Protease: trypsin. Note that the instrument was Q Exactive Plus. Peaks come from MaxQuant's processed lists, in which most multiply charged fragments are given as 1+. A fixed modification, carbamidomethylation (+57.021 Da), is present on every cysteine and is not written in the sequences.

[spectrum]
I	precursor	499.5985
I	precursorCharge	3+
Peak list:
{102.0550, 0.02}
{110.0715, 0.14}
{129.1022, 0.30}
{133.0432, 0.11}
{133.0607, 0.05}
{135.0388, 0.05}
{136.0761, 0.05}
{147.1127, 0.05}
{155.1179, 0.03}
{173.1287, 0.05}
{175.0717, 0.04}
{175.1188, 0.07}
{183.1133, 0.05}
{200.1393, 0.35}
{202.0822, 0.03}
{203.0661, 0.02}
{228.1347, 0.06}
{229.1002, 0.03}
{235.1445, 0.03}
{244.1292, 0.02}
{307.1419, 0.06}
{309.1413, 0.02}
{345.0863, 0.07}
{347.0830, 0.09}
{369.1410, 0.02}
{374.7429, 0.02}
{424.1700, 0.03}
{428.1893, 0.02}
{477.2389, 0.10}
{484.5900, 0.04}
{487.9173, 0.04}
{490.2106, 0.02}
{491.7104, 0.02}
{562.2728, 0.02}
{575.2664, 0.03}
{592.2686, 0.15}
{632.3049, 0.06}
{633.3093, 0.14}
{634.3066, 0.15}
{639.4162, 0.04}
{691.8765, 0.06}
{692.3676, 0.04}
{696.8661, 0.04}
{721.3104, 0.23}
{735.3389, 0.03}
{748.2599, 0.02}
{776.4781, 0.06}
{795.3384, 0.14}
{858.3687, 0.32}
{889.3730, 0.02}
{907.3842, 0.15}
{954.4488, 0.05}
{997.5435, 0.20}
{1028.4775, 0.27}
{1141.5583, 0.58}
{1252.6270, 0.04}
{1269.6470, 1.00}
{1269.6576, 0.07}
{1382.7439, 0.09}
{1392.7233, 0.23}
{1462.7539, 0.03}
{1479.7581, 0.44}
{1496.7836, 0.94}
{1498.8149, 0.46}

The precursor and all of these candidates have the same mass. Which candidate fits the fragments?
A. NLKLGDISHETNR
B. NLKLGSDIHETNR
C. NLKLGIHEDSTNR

(C)

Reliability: 99%
Interpreted peaks: 1496.7836 is parent | 1141.5583 is y10 | 200.1393 is a2 | 858.3687 is y7 | 1028.4775 is y9 | 721.3104 is y6 | 592.2686 is y5 | 110.0715 is Imm-H | 477.2389 is y4 | 1382.7439 is y12 | 1269.6576 is y11 | 175.1188 is y1 | 691.8765 is y12^2+ | 228.1347 is b2 | 776.4781 is b7 | 1252.6270 is y11-NH3 | 639.4162 is b6 | 562.2728 is y10-H2O^2+ | 102.0550 is Imm-E